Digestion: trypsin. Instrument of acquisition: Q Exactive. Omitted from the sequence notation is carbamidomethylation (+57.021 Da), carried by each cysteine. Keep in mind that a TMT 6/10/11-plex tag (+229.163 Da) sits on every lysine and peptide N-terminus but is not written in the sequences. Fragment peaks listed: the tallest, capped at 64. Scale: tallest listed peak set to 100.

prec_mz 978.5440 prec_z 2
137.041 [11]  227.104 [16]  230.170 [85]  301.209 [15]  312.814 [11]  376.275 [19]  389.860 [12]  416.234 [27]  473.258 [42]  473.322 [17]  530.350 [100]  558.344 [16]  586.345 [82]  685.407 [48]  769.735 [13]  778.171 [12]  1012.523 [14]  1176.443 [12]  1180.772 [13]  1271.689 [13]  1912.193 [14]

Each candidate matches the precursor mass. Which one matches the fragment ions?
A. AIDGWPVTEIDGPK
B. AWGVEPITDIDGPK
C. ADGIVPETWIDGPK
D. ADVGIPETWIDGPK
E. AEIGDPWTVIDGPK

Candidate C.

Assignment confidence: 99%
Annotated peaks:
mz,ion
227.104,int(PE)
230.170,tag ion
301.209,b1
376.275,y1
416.234,b2
473.258,b3
473.322,y2
530.350,y3
558.344,a4
586.345,b4
685.407,b5
1271.689,y9